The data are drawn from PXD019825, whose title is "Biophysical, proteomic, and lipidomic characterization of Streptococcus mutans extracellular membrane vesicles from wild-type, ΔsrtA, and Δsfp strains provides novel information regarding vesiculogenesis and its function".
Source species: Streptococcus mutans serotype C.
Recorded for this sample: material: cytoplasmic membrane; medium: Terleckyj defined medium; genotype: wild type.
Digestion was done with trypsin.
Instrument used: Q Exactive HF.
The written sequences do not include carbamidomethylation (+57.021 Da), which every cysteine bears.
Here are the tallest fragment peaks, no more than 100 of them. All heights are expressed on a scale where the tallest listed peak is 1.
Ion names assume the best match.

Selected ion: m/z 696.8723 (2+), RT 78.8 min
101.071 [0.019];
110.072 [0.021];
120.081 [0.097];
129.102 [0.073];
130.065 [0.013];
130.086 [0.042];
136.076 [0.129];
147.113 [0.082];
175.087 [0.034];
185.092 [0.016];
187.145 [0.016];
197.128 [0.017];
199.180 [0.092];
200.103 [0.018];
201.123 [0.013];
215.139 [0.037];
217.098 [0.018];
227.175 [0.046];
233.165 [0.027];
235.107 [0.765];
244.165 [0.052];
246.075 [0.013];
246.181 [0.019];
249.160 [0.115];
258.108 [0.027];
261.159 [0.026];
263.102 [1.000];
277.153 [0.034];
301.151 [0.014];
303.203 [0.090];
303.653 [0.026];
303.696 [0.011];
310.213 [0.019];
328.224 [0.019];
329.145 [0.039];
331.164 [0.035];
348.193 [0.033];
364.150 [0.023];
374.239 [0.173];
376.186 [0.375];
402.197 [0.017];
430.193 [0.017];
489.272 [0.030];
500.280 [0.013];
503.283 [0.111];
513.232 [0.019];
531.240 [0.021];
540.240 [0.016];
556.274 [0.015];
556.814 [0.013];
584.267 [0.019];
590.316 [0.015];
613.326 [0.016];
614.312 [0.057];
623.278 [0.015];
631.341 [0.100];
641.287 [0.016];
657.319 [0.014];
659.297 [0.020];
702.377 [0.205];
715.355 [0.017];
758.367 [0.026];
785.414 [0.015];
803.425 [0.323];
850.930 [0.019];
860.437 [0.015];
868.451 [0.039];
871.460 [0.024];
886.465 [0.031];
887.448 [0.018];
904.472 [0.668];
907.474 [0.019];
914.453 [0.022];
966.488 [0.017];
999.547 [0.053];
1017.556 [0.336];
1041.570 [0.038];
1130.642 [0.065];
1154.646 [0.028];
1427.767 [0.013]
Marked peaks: y1 +K at 147.113, y2 +V at 246.181, y3 +G at 303.203, y4 +A at 374.239, y5 +E at 503.283, y6 +Q at 631.341, y7 +A at 702.377, y8 +T at 803.425, y9 +T at 904.472, y10 +L at 1017.556, y11 +L at 1130.642, b2 +DF at 263.102, b3 +L at 376.186, b4 +L at 489.272, b5 +T at 590.316, y1-18 at 129.102, y1-17 at 130.086, y6-18 at 613.326, y6-17 at 614.312, y8-18 at 785.414, y9-18 at 886.465, y9-17 at 887.448, y10-18 at 999.547, y10-18^2 at 500.280, y11-18^2 at 556.814, a2 at 235.107, a3 at 348.193, int LT-28 at 187.145, int LT-18 at 197.128, int LL-28 at 199.180, int AQ at 200.103, int LT at 215.139, int LL at 227.175, int FL-28 at 233.165, int QE at 258.108, int FL at 261.159, int TAQ at 301.151, int LLT-18 at 310.213, int LLT at 328.224, int AQE at 329.145, int TTAQ at 402.197, int TAQE at 430.193, immonium Q at 101.071, immonium F at 120.081
Call: DFLLTTAQEAGVK (0.99)
Formula: C62H101N15O21
Calculated monoisotopic mass: 1391.7296 Da
Intensity explained: 84%
Backbone bonds with an ion: 11 of 12
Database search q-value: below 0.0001
From protein: Glutamyl aminopeptidase (pepA, A0AAX1K2Q9)
Residues: 272-284
Organism: Streptococcus mutans
Measured neutral mass: 1391.730 Da
Order not shown by the fragments: D1-F2
Another precursor seems to contribute: YILSDASWIAVRPSGTEPK [z=3] - y2 at 244.165, b2 at 277.153, y8 at 871.460, y10 at 1041.570, y11 at 1154.646, y13 at 1427.767